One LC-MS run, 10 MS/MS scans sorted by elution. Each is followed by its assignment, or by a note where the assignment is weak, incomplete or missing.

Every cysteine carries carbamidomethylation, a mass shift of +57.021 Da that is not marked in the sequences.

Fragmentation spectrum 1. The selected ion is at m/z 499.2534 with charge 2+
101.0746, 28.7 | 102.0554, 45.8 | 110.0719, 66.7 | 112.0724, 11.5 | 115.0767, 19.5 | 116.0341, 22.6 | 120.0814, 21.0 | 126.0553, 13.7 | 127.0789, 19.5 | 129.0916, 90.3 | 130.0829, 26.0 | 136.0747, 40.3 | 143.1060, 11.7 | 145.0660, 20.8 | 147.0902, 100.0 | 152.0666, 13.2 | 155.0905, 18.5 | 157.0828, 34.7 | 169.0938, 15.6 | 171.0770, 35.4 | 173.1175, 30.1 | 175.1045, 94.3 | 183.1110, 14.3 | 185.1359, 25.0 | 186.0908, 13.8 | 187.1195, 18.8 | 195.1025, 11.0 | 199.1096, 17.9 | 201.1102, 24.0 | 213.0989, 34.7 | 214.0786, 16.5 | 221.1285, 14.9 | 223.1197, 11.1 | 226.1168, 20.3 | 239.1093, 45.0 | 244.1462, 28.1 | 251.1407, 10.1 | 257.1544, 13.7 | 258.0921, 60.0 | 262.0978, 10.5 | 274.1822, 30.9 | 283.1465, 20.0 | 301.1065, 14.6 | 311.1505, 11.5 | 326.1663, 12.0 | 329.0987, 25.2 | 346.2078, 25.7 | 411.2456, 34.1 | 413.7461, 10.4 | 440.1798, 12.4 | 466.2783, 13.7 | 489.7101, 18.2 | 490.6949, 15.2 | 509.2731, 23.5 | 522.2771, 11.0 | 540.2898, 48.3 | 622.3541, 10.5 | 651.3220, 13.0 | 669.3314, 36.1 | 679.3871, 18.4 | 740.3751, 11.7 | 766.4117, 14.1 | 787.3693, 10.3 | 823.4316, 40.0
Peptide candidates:
#1 SSGSGLYAQK (85%)
#2 something unlisted (15%)
Precursor mass error: +4.6 ppm
From protein: Serpin B13 (SERPINB13, Q9UIV8)
Location: 320-329
Taxon: Homo sapiens
Assignments:
- y3 +AQK, 346.2078
- y4 +Y, 509.2731
- y5 +L, 622.3541
- y6 +G, 679.3871
- y7 +S, 766.4117
- y8 +G, 823.4316
- b3-18, 214.0786
- imm Y, 136.0747

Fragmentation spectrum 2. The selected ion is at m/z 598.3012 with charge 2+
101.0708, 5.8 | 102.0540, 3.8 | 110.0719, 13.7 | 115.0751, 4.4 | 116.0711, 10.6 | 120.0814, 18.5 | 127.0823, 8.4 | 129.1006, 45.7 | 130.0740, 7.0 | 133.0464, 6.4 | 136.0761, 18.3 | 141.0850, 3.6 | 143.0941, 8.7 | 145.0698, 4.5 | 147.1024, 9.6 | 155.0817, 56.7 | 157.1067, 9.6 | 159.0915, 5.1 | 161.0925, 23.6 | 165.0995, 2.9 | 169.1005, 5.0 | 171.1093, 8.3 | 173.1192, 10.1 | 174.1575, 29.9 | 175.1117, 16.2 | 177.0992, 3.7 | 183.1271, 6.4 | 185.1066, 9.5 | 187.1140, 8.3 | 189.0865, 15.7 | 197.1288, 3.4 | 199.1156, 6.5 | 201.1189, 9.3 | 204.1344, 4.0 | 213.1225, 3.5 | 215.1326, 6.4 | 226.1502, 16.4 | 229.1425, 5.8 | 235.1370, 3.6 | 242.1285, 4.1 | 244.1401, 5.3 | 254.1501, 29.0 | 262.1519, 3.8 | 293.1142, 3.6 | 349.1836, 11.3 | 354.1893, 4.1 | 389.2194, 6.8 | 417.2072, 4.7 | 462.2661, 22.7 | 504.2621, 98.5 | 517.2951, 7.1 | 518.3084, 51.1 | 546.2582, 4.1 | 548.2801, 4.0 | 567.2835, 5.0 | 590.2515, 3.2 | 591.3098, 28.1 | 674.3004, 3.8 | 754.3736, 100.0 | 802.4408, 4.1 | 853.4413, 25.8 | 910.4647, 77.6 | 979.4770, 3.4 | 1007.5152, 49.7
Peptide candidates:
#1 TSPGVYELSSR (99%)
Precursor mass error: -0.2 ppm
From protein: IgGFc-binding protein (FCGBP, Q9Y6R7)
Location: 5254-5264
Taxon: Homo sapiens
Assignments:
- y2 +SR, 262.1519
- y3 +S, 349.1836
- y4 +L, 462.2661
- y5 +E, 591.3098
- y6 +Y, 754.3736
- y7 +V, 853.4413
- y8 +G, 910.4647
- y9 +P, 1007.5152
- y9^2, 504.2621
- b2 +TS, 189.0865
- y1-18, 157.1067
- y2-18, 244.1401
- a2, 161.0925
- internal-PG, 155.0817
- internal-PGV, 254.1501
- internal-YE, 293.1142
- internal-PGVYE, 546.2582
- imm E, 102.0540
- imm Y, 136.0761

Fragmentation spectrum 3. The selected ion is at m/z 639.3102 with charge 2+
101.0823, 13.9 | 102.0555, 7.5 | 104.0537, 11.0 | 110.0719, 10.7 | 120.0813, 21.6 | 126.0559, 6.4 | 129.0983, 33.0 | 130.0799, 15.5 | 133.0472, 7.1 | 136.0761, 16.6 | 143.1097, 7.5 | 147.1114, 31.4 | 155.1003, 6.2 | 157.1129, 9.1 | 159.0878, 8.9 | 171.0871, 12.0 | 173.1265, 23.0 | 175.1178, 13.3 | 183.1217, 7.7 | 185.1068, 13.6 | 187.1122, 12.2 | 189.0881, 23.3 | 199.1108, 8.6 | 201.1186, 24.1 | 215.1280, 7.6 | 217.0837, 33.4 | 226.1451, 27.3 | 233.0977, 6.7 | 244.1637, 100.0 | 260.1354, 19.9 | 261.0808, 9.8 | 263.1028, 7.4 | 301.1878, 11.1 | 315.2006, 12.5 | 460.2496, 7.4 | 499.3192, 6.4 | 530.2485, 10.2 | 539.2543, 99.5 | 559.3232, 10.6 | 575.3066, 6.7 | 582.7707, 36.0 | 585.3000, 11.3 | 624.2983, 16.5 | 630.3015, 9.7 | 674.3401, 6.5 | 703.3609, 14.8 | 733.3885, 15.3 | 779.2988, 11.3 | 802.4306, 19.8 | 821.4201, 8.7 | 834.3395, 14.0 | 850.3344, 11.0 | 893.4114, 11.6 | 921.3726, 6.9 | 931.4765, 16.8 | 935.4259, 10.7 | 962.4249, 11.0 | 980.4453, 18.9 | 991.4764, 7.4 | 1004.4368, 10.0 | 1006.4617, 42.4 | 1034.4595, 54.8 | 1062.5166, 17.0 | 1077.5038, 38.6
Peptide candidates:
#1 LSPSCPDALAPK with a sodium ion in place of a proton (+21.982 Da) (unlocalised) (90%)
Assignments:
- y1 +K, 147.1114
- y2 +P, 244.1637
- y3 +A, 315.2006
- y5 +AL, 499.3192
- y7 +PD(na), 733.3885
- y8 +C, 893.4114
- y9 +S, 980.4453
- y10 +P, 1077.5038
- y10^2, 539.2543
- y11^2 +S, 582.7707
- b7, 779.2988
- b8 +A, 850.3344
- b10 +LA, 1034.4595
- y9-18, 962.4249
- y10-18^2, 530.2485
- a2, 173.1265
- a10, 1006.4617
- parent-18^2, 630.3015

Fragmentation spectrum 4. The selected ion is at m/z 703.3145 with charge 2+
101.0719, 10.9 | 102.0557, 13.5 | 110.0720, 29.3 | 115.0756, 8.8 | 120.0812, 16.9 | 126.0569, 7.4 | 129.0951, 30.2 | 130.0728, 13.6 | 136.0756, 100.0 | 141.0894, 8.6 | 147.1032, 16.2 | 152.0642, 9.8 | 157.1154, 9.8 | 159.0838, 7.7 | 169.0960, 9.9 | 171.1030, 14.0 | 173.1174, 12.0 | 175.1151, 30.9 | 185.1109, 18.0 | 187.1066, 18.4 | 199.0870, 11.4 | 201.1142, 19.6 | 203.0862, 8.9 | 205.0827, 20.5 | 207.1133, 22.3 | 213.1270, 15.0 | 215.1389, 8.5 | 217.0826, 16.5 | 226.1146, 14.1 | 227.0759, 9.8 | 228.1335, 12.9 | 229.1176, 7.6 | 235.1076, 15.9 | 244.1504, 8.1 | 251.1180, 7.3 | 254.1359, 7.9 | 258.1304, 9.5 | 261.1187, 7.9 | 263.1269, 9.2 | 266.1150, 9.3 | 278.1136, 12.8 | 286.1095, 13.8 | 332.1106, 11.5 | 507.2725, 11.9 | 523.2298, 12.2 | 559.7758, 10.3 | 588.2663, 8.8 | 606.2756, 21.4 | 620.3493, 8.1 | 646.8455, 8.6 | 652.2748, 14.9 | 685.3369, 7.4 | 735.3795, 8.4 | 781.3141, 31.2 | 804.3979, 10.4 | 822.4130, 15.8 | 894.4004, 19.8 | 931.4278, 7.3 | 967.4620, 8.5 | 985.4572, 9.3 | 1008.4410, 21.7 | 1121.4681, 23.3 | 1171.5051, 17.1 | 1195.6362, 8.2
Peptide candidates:
#1 LGAHQLDSYSEDA (90%)
Precursor mass error: -0.9 ppm
From protein: Prostasin (PRSS8, Q16651)
Location: 100-112
Taxon: Homo sapiens
Assignments:
- y2 +DA, 205.0827
- b5, 507.2725
- b6 +L, 620.3493
- b7 +D, 735.3795
- b8 +S, 822.4130
- b9 +Y, 985.4572
- b8-18, 804.3979
- b9-18, 967.4620
- internal-SED, 332.1106
- imm Q, 101.0719
- imm E, 102.0557
- imm H, 110.0720
- imm Y, 136.0756

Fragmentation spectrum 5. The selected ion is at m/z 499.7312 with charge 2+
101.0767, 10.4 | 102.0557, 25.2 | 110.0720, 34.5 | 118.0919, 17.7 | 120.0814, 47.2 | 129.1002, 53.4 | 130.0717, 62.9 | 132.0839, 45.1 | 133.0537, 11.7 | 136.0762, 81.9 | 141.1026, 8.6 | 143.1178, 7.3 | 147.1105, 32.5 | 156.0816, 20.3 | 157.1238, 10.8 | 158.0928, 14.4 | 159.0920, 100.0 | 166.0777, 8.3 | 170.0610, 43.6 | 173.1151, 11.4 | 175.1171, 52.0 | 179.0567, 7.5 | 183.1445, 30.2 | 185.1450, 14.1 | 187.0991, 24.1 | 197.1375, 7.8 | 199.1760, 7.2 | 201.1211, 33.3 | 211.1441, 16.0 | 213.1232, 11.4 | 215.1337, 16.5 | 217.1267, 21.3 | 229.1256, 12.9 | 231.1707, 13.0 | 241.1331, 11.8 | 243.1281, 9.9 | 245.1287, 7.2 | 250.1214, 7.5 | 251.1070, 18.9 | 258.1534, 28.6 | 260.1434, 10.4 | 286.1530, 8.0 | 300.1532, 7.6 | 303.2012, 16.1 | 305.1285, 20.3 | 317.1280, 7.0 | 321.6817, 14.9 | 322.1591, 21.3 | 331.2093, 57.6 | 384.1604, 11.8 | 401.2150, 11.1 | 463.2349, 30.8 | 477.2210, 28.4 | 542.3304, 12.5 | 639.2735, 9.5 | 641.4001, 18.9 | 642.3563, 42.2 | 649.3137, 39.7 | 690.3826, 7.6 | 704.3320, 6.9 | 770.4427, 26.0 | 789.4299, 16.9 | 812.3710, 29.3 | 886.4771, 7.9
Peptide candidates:
#1 WYWCGVK (85%)
#2 something unlisted (15%)
Precursor mass error: -0.2 ppm
From protein: Polymeric immunoglobulin receptor (PIGR, P01833)
Location: 541-547
Taxon: Homo sapiens
Assignments:
- y1 +K, 147.1105
- y3 +GV, 303.2012
- y4 +C, 463.2349
- y5 +W, 649.3137
- y6 +Y, 812.3710
- y1-18, 129.1002
- a2, 322.1591
- internal-CGV, 317.1280
- imm Y, 136.0762
- imm W, 159.0920

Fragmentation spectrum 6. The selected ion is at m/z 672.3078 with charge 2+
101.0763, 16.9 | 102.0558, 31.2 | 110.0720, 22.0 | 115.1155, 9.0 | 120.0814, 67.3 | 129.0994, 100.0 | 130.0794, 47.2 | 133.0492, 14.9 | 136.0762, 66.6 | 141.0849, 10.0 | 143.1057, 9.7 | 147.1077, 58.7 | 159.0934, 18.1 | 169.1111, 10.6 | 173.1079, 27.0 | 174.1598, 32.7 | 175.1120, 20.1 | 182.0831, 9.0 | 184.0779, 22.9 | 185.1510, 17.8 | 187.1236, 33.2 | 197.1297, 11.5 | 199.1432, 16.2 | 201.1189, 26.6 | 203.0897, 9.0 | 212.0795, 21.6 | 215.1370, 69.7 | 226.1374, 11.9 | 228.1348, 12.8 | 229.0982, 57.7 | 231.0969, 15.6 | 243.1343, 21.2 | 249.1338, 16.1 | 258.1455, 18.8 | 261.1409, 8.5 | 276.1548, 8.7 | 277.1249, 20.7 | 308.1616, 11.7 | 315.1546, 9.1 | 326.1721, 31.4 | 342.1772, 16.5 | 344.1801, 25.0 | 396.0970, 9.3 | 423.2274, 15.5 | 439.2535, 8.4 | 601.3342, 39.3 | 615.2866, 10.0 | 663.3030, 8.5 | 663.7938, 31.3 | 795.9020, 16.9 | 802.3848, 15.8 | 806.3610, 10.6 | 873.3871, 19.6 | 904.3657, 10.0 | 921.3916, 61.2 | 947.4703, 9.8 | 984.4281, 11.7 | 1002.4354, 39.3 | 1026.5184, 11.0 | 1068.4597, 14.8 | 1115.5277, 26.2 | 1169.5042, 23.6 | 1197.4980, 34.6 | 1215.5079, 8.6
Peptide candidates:
#1 NNLEALEDFEK with a sodium ion in place of a proton (+21.982 Da); the site is not settled (90%)
Assignments:
- y2 +EK, 276.1548
- y3 +F, 423.2274
- y7, 873.3871
- y8 +E, 1002.4354
- y9 +L, 1115.5277
- y10^2 +N, 615.2866
- b3 +NNL, 342.1772
- b7, 806.3610
- b8 +D, 921.3916
- b9 +F, 1068.4597
- b10 +E, 1197.4980
- y2-18, 258.1455
- y8-18, 984.4281
- b8-17, 904.3657
- a10, 1169.5042
- parent-18^2, 663.3030
- parent-17^2, 663.7938
- imm E, 102.0558
- imm F, 120.0814

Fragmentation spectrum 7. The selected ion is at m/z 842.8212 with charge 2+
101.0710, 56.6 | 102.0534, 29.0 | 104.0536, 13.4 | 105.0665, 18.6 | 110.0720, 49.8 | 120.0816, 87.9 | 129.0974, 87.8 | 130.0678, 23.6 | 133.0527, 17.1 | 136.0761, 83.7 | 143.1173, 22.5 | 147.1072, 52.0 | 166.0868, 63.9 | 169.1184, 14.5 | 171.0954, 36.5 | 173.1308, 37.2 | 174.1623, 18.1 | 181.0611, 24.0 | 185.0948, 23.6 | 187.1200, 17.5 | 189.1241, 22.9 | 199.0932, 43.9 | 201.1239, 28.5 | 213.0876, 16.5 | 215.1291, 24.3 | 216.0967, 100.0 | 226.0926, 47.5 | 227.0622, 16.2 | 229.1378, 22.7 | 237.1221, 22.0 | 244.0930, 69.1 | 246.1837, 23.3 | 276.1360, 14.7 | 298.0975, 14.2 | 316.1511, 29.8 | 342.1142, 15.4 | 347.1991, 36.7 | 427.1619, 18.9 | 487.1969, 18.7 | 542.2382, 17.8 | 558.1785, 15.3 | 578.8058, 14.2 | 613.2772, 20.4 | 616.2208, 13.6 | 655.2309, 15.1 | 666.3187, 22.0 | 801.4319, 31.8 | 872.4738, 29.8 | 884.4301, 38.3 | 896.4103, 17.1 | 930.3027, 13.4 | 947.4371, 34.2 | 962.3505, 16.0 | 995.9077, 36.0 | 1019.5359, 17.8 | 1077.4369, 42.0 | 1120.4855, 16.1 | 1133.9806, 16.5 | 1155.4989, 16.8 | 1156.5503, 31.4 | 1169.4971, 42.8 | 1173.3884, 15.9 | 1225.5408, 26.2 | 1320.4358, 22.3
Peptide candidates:
#1 NEDQEMCHEFQAF (75%)
#2 something unlisted (25%)
Assignments:
- y1 +F, 166.0868
- y2 +A, 237.1221
- b2 +NE, 244.0930
- b5 +DQE, 616.2208
- b9, 1173.3884
- b10 +F, 1320.4358
- b2-17, 227.0622
- a2, 216.0967
- internal-HEFQ, 542.2382
- internal-EMCH, 558.1785
- imm Q, 101.0710
- imm E, 102.0534
- imm M, 104.0536
- imm H, 110.0720
- imm F, 120.0816

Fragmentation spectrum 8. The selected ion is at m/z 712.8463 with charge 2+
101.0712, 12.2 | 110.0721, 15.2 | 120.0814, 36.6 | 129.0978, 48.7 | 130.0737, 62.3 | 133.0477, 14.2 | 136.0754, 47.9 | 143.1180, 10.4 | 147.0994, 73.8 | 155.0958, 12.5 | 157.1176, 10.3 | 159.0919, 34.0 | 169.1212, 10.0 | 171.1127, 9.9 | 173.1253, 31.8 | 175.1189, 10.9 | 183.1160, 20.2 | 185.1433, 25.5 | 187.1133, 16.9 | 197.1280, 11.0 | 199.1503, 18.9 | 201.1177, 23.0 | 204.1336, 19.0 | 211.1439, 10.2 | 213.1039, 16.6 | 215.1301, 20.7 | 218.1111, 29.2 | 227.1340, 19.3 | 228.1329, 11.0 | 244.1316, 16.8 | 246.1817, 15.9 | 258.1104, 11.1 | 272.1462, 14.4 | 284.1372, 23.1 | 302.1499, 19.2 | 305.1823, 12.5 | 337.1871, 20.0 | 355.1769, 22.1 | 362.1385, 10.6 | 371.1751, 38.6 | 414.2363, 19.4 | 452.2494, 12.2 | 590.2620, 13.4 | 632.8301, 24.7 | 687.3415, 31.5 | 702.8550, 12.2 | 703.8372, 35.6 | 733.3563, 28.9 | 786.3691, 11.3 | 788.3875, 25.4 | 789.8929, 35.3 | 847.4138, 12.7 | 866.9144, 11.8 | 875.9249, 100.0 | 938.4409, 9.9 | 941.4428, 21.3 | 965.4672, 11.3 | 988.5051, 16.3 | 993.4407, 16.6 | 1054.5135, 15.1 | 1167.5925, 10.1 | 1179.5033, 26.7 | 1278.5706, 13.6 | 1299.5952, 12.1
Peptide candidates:
#1 CPLLVDSEGWVK + a sodium ion in place of a proton (+21.982 Da) (site open) (90%)
From protein: Polymeric immunoglobulin receptor (PIGR, P01833)
Location: 395-406
Taxon: Homo sapiens
Assignments:
- y2 +VK, 246.1817
- y8, 941.4428
- y9 +L, 1054.5135
- y10 +L, 1167.5925
- y11^2 +P, 632.8301
- b3 +CPL, 371.1751
- b9, 993.4407
- b10 +W, 1179.5033
- b11 +V, 1278.5706
- parent-18^2, 703.8372
- imm W, 159.0919

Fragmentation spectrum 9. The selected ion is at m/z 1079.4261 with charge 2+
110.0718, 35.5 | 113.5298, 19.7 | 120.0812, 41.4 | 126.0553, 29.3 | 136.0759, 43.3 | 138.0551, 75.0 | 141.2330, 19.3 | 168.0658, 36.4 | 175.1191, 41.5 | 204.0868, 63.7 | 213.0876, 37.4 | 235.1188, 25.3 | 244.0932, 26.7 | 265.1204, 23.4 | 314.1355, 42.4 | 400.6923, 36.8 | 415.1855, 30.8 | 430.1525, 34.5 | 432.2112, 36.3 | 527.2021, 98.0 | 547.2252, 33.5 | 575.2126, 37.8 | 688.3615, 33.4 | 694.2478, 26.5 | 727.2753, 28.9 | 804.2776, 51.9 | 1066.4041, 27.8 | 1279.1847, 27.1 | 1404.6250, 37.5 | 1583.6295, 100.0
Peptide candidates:
#1 TPDTCPLFCDFYNPHGGC (90%)
Precursor mass error: -0.6 ppm
From protein: Mucin-5B (MUC5B, Q9HC84)
Location: 1147-1164
Taxon: Homo sapiens
Assignments:
- y4, 430.1525
- y5 +P, 527.2021
- y9, 1066.4041
- y13, 1583.6295
- b3 +TPD, 314.1355
- b4 +T, 415.1855
- b5 +C, 575.2126
- internal-PD, 213.0876
- internal-PH, 235.1188
- imm H, 110.0718
- imm F, 120.0812
- imm Y, 136.0759

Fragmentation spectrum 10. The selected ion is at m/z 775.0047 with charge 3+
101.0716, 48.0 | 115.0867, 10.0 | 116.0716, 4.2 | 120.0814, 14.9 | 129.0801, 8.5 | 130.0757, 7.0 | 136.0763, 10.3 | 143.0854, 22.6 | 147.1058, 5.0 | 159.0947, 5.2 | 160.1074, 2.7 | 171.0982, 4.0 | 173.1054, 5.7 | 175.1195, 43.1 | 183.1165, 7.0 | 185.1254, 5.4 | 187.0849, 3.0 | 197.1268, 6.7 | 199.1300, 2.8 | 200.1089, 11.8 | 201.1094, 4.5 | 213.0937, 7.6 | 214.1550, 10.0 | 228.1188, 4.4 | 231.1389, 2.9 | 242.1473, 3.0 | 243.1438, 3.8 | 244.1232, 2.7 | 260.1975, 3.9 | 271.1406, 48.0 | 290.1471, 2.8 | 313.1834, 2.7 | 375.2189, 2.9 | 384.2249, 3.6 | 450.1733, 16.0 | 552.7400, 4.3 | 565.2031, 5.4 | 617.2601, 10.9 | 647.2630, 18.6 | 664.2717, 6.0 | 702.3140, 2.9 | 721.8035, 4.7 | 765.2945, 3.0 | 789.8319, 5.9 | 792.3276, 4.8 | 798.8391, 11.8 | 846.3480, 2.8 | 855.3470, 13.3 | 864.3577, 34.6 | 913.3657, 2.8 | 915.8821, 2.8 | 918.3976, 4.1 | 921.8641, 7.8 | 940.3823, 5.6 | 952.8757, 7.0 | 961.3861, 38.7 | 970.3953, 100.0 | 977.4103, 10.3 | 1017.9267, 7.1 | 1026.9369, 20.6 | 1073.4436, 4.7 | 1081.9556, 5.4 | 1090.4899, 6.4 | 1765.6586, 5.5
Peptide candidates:
#1 AAQLPDMPLEELGQQVDCDR + a calcium ion in place of two protons (+37.947 Da) (site open) (90%)
From protein: Mucin-5B (MUC5B, Q9HC84)
Location: 1382-1401
Taxon: Homo sapiens
Assignments:
- y1 +R, 175.1195
- y2 +D, 290.1471
- y3 +C, 450.1733
- y4 +D, 565.2031
- y5 +V, 664.2717
- y6 +Q, 792.3276
- y8 +GQ, 977.4103
- y9 +L, 1090.4899
- y13^2, 798.8391
- y14^2 +M, 864.3577
- y15^2 +D, 921.8641
- y16^2 +P, 970.3953
- y17^2 +L, 1026.9369
- b3 +AAQ, 271.1406
- b4 +L, 384.2249
- y13-18^2, 789.8319
- y14-18^2, 855.3470
- y15-17^2, 913.3657
- y16-18^2, 961.3861
- y17-18^2, 1017.9267
- y18-18^2, 1081.9556
- a2, 115.0867
- a3, 243.1438
- imm Q, 101.0716

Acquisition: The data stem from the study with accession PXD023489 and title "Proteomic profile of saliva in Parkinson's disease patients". The sample material stems from Homo sapiens. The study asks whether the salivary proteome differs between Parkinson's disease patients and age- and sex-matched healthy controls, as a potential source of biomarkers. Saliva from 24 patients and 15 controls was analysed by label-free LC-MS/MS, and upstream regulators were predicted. Proteins were subjected to digestion with trypsin. Which instrument? Q Exactive.